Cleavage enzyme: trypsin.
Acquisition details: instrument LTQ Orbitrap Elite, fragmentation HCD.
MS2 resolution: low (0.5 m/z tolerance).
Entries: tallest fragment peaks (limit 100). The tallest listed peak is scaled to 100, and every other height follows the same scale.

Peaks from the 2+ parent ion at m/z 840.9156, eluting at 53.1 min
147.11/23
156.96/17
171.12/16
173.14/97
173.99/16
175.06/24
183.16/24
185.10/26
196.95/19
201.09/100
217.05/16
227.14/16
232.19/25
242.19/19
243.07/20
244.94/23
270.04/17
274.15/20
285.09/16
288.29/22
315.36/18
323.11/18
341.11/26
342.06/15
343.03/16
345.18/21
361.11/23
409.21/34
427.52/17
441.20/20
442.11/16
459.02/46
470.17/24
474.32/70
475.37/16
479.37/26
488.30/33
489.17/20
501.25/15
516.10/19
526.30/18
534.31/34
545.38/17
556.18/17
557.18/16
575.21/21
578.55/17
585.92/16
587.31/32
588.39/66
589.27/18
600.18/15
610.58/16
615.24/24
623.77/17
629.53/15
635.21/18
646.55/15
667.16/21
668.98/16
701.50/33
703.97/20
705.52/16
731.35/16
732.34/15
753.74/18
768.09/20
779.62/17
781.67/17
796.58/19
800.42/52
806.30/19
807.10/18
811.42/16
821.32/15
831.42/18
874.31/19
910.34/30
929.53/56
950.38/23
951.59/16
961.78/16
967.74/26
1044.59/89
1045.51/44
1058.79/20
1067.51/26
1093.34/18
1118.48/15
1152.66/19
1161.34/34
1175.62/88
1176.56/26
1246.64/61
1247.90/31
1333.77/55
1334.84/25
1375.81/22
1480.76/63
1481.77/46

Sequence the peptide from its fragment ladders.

The precursor is at m/z 840.9156, its charge is 2+, and its neutral mass is 1679.817 Da.

y ions read from the C-terminal end; the starting point is water plus a proton (19.018):
y1 175.06: +156.04 = R
y2 232.19: +57.13 = G
y3 345.18: +112.99 = L/I
y5 588.39: +243.21 = a gap consistent with D + K/Q, or E + N, or G + W, or R + S
y6 701.50: +113.11 = L/I
y7 800.42: +98.92 = V
y8 929.53: +129.11 = E
y9 1044.59: +115.06 = D
y10 1175.62: +131.03 = M
y11 1246.64: +71.02 = A
y12 1333.77: +87.13 = S
y13 1480.76: +146.99 = F
Subtracting the last y ion from MH+: 200.06 = a gap consistent with A + E, or C + P, or L/I + S, or T + V

Reading, N- to C-terminus: (200.06 Da)FSAMDEVL(243.21 Da)LGR (unresolved stretches are given as masses). L stands for leucine or isoleucine, which have the same mass.

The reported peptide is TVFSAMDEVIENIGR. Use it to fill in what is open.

200.06 Da is TV, whose residues add up to 200.116.
243.21 Da is EN, whose residues add up to 243.086.
The peptide's calculated mass is 1679.819 Da.

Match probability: 99%
Annotated peaks: 175.06 -> y1, 232.19 -> y2, 345.18 -> y3, 588.39 -> y5, 701.50 -> y6, 800.42 -> y7, 929.53 -> y8, 1044.59 -> y9, 1175.62 -> y10, 1246.64 -> y11, 1333.77 -> y12, 1480.76 -> y13, 201.09 -> b2, 183.16 -> b2-H2O, 488.30 -> b5-H2O, 173.14 -> a2, 589.27 -> y5 M+1, 1045.51 -> y9 M+1, 1176.56 -> y10 M+1, 1334.84 -> y12 M+1, 1481.77 -> y13 M+1